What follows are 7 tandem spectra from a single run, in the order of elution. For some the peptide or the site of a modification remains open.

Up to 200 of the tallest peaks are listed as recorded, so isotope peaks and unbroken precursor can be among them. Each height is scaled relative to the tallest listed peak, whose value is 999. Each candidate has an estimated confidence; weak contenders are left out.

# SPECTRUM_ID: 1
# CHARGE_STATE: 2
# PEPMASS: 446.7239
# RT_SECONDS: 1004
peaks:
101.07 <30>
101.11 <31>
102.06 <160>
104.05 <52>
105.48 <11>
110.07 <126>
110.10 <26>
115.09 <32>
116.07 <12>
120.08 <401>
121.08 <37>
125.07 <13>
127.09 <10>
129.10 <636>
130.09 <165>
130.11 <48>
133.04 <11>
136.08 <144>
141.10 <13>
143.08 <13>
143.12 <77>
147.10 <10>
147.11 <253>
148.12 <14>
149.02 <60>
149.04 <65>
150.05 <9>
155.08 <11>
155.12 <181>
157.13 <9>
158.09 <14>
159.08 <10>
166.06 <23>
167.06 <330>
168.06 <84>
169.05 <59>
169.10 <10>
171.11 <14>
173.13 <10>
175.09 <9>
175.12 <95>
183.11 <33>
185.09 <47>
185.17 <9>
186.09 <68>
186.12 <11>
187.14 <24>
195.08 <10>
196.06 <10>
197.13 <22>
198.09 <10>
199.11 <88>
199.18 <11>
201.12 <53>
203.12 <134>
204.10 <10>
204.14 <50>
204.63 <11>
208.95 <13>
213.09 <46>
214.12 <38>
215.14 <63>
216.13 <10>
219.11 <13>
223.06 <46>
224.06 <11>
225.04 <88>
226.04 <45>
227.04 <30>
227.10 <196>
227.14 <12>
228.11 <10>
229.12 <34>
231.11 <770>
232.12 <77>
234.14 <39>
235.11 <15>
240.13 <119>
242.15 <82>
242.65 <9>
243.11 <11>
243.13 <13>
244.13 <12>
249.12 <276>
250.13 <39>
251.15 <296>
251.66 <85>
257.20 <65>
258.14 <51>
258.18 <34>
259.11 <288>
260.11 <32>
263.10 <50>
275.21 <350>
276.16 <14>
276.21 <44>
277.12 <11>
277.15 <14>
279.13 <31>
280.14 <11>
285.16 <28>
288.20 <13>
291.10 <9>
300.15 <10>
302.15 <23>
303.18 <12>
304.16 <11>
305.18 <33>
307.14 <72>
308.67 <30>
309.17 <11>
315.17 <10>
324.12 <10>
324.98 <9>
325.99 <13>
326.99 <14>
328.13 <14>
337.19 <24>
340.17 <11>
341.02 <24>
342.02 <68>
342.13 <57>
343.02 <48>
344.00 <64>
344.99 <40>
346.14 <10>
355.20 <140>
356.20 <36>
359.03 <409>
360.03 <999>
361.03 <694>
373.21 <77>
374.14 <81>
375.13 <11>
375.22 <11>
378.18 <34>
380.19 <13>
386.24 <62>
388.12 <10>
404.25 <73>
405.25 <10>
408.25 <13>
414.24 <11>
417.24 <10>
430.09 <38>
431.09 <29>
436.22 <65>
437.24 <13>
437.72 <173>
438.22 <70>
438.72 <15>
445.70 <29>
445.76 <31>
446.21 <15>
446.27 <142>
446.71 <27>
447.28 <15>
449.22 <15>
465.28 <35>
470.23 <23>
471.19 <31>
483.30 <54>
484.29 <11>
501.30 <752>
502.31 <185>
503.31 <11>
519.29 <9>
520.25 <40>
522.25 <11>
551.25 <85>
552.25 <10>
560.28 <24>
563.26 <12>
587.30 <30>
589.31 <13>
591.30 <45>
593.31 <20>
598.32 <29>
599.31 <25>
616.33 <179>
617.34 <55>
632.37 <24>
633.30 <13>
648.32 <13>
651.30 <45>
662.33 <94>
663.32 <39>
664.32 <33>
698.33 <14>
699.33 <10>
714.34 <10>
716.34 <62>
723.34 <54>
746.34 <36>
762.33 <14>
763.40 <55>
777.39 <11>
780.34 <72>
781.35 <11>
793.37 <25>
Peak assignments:
y1 +K: 147.11
y2 +K: 275.21
y3 +E: 404.25
y4 +P: 501.30
y4++: 251.15
y5 +D: 616.33
y5++: 308.67
y6 +F: 763.40
b2 +EF: 277.12
b6: 746.34
y1-H2O: 129.10
y1-NH3: 130.09
y2-H2O: 257.20
y2-NH3: 258.18
y3-H2O: 386.24
y4-H2O: 483.30
y4-H2O++: 242.15
y5-H2O: 598.32
y5-NH3: 599.31
y5-NH3++: 300.15
b2-H2O: 259.11
b3-H2O: 374.14
b4-H2O: 471.19
a1: 102.06
a2: 249.12
parent-H2O++: 437.72
int(DPE-H2O): 324.12
int(PEK-H2O): 337.19
int(DPE): 342.13
int(PEK): 355.20
int(DPEK): 470.23
imm. K: 101.11
imm. F: 120.08
imm. F 13C: 121.08
y1-H2O 13C: 130.11
y1 13C: 148.12
a2 13C: 250.13
y4++ 13C: 251.66
b2-H2O 13C: 260.11
y2 13C: 276.21
y3 13C: 405.25
parent-H2O++ 13C: 438.22
parent-H2O++ 13C2: 438.72
y4 13C: 502.31
y4 13C2: 503.31
y5 13C: 617.34
Putative IDs:
1. EFDPEKK [95%]
Modifications: none; Formula: C40H61N9O14; Calculated mass: 891.4338 Da; Bonds covered: 6 of 6; Order taken from the database: none

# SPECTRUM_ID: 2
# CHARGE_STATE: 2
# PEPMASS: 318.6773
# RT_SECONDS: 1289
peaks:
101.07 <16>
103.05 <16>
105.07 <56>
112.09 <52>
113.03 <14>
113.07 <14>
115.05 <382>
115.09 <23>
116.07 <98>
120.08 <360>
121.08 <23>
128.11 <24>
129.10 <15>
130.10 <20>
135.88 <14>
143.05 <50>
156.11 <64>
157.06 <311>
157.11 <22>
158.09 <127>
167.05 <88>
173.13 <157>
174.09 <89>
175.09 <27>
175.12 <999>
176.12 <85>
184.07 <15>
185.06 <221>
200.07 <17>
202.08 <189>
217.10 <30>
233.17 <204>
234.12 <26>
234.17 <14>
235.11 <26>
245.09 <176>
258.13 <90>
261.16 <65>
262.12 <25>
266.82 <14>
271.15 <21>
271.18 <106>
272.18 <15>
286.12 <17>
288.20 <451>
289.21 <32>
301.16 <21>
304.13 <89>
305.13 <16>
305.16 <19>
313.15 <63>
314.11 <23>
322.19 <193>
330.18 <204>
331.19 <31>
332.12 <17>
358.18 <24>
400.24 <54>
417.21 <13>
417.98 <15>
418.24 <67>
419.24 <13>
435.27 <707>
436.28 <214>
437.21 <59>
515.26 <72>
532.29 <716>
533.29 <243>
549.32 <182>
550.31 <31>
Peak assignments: -
Putative IDs: none found

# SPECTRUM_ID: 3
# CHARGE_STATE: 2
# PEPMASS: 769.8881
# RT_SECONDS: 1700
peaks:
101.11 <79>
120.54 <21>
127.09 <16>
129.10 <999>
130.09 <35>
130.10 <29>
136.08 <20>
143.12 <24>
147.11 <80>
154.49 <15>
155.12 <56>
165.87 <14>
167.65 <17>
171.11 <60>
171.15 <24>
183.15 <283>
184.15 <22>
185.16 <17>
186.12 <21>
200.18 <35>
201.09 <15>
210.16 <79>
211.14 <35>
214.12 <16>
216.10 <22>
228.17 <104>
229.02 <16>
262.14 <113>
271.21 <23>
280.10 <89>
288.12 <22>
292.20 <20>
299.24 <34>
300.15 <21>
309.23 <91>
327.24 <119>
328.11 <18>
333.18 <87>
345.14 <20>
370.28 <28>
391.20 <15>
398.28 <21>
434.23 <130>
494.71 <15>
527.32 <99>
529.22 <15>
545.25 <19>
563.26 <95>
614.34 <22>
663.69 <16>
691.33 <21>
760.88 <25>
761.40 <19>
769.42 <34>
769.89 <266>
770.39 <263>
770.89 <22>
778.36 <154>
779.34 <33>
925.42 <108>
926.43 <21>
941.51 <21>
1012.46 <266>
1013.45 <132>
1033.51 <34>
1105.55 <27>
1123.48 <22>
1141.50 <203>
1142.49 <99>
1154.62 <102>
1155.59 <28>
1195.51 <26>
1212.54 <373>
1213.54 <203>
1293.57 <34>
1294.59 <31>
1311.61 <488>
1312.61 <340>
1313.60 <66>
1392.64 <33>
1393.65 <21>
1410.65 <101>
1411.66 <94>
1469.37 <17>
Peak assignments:
y1 +K: 147.11
y2 +D: 262.14
y3 +A: 333.18
y4 +T: 434.23
y5 +E: 563.26
y6 +Q: 691.33
y7 +S: 778.36
y8 +F: 925.42
y9 +S: 1012.46
y10 +E: 1141.50
y11 +A: 1212.54
y12 +V: 1311.61
y13 +V: 1410.65
b2 +KV: 228.17
b3 +V: 327.24
b4 +A: 398.28
b5 +E: 527.32
b6 +S: 614.34
b10: 1105.55
b13 +TAD: 1392.64
y1-H2O: 129.10
y1-NH3: 130.09
y10-H2O: 1123.48
y11-NH3: 1195.51
b2-H2O: 210.16
b2-NH3: 211.14
b3-H2O: 309.23
a1: 101.11
a2: 200.18
a3: 299.24
a4: 370.28
parent-H2O++: 760.88
parent++: 769.89
int(VA-CO): 143.12
int(VA): 171.11
int(AE): 201.09
int(SQ): 216.10
int(AES): 288.12
int(VAE): 300.15
int(SQE): 345.14
y1-H2O 13C: 130.10
parent++ 13C: 770.39
parent++ 13C2: 770.89
y8 13C: 926.43
y11 13C: 1213.54
y12 13C: 1312.61
b13 13C: 1393.65
y13 13C: 1411.66
Putative IDs:
1. KVVAESFSQETADK [99%]
Modifications: none; Formula: C66H107N17O25; Calculated mass: 1537.7624 Da; Bonds covered: 13 of 13; Order taken from the database: none

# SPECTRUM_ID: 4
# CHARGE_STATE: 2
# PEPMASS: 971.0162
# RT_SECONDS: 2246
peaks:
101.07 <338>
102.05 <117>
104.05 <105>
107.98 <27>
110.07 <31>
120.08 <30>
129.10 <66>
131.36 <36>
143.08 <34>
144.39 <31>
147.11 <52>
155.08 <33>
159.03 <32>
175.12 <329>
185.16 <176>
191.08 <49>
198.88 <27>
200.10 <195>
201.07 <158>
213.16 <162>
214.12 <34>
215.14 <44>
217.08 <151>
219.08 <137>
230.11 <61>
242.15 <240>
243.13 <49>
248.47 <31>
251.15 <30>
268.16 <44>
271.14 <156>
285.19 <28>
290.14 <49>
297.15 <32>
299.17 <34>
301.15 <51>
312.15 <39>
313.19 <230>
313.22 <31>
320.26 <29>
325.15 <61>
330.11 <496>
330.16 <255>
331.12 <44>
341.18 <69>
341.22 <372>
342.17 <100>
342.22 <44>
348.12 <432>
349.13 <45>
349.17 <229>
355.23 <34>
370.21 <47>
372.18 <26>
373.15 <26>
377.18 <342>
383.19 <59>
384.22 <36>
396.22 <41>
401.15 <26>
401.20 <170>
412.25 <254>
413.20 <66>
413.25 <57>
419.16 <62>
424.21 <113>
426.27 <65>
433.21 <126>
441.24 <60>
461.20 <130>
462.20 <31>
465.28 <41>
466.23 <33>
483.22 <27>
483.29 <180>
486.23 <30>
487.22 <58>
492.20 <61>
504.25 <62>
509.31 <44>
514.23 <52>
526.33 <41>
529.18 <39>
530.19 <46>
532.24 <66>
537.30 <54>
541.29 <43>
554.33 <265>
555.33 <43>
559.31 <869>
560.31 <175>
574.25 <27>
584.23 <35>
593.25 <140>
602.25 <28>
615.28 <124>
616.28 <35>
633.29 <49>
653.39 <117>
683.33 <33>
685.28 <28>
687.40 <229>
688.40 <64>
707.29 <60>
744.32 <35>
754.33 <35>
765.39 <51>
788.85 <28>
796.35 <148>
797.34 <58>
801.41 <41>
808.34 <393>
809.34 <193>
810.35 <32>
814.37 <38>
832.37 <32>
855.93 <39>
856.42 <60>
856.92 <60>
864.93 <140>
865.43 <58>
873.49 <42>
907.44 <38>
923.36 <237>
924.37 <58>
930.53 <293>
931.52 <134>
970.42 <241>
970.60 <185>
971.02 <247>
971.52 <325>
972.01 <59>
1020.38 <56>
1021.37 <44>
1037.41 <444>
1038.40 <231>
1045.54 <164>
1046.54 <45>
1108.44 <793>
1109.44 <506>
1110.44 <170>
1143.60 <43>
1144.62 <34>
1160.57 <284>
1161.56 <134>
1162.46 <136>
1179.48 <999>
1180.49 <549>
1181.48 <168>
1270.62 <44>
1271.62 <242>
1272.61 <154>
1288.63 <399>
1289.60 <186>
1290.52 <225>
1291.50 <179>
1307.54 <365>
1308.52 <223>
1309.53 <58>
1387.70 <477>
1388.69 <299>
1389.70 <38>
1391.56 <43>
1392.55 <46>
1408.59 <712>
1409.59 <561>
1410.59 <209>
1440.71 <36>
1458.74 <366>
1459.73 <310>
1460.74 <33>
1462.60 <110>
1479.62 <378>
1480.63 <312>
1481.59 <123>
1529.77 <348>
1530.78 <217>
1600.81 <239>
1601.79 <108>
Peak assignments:
y1 +K: 147.11
y3 +SD: 349.17
y5 +PI: 559.31
y6 +K: 687.40
y9 +GSV: 930.53
y10 +D: 1045.54
y11 +D: 1160.57
y12 +Q: 1288.63
y13 +V: 1387.70
y14 +A: 1458.74
y15 +A: 1529.77
y15++: 765.39
y16 +A: 1600.81
y17++ +Q: 864.93
b2 +VL: 213.16
b3 +Q: 341.22
b4 +A: 412.25
b5 +A: 483.29
b6 +A: 554.33
b7 +V: 653.39
y1-H2O: 129.10
y5-H2O: 541.29
y12-H2O: 1270.62
y17-H2O++: 855.93
y17-NH3++: 856.42
b5-H2O: 465.28
b6-NH3: 537.30
a2: 185.16
a6: 526.33
int(AAA): 214.12
int(AAV): 242.15
int(QAA): 271.14
int(AVQ): 299.17
int(LQA): 313.19
int(QAAA): 342.17
int(AAVQ): 370.21
int(LQAA): 384.22
int(PISD): 413.20
int(KPIS): 426.27
imm. Q: 101.07
b4 13C: 413.25
b6 13C: 555.33
y5 13C: 560.31
y6 13C: 688.40
y17-NH3++ 13C: 856.92
y17++ 13C: 865.43
y10 13C: 1046.54
y13 13C: 1388.69
y13 13C2: 1389.70
y14 13C: 1459.73
y14 13C2: 1460.74
y15 13C: 1530.78
Putative IDs:
1. VLQAAAVQDDGSVKPISDK [99%]
Modifications: none; Formula: C83H141N23O30; Calculated mass: 1940.0215 Da; Bonds covered: 13 of 18; Order taken from the database: V1-L2, G11-V13, P15-I16, S17-D18
Likely interfering peptide: MSELATQAANDTNTDSDR [z=2] - y1 175.12, b2 219.08, y2 290.14, b3 348.12, y3 377.18, b4 461.20, y4 492.20, b5 532.24, y5 593.25, b6 633.29, y6 707.29, y7 808.34, y8 923.36, y9 1037.41, y10 1108.44, y11 1179.48, y12 1307.54, y13 1408.59, y14 1479.62

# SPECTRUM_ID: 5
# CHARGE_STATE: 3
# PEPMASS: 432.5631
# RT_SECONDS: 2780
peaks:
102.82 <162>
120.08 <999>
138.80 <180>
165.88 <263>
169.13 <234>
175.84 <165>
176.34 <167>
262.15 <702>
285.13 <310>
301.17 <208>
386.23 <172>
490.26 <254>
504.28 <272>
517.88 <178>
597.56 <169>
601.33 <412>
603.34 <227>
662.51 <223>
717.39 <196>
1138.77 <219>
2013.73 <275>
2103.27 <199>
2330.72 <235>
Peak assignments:
y4: 504.28
y5 +P: 601.33
y5++: 301.17
b2 +HF: 285.13
imm. F: 120.08
Putative IDs:
1. HFPAELPVTER [90%]
Modifications: none; Formula: C59H90N16O17; Calculated mass: 1294.6670 Da; Bonds covered: 3 of 10; Order taken from the database: H1-F2, P3-L6, V8-R11

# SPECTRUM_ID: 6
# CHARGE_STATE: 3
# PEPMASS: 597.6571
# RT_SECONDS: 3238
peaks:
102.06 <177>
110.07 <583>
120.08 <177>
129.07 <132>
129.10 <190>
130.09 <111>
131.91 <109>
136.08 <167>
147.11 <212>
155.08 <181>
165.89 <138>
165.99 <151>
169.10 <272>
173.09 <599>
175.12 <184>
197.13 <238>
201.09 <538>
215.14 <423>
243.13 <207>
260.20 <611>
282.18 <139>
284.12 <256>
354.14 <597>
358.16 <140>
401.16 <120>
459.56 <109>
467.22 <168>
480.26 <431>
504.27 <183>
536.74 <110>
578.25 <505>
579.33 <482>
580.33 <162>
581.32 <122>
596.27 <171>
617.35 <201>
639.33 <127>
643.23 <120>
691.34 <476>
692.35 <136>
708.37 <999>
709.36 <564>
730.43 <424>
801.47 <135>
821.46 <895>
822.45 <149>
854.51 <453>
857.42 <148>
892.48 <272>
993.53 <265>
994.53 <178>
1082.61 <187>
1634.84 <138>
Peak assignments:
y1 +K: 147.11
y2 +I: 260.20
y4 +ED: 504.27
y5 +I: 617.35
y6 +L: 730.43
y7 +A: 801.47
y10 +PSP: 1082.61
b2 +EI: 243.13
y1-H2O: 129.10
y1-NH3: 130.09
b5-H2O: 578.25
b6-H2O: 691.34
a1: 102.06
a2: 215.14
int(PAL): 282.18
int(SEH): 354.14
int(IED): 358.16
int(ISEH): 467.22
int(PALIED): 639.33
imm. H: 110.07
b6-H2O 13C: 692.35
Putative IDs:
1. EISEHIPSPALIEDIK [99%]
Modifications: none; Formula: C80H131N19O27; Calculated mass: 1789.9462 Da; Bonds covered: 8 of 15; Order taken from the database: E1-I2, S3-I6, P7-P9, E13-D14

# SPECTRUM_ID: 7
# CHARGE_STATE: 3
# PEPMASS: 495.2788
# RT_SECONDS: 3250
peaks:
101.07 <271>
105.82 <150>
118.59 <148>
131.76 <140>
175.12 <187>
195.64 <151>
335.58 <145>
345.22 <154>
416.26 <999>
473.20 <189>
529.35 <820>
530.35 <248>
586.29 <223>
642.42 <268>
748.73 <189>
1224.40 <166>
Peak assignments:
y1 +R: 175.12
y3 +AV: 345.22
y4 +A: 416.26
y5 +I: 529.35
y6 +I: 642.42
b4: 473.20
b5 +L: 586.29
imm. Q: 101.07
y5 13C: 530.35
Putative IDs:
1. NKDDLQQIIAAVR [99%]
Modifications: none; Formula: C63H110N20O21; Calculated mass: 1482.8154 Da; Bonds covered: 7 of 12; Order taken from the database: N1-D4, A11-V12

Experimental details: The sample is from Bacillus amyloliquefaciens. Culture supernatant proteins precipitated with ammonium sulfate, FASP digestion with trypsin, C18 desalting; nanoLC-MS/MS on C18 (60 min gradient) with Q Exactive, positive mode, data-dependent top10 HCD. Recorded for this sample: strain: Ba168 (CGMCC 6462); material: culture supernatant proteins; medium: inorganic nitrogen medium (glucose, ammonium sulfate); time: 72 h; extract: ammonium sulfate precipitate, tryptic digest. Protein digestion was performed with trypsin. Tandem mass spectra were obtained on Q Exactive.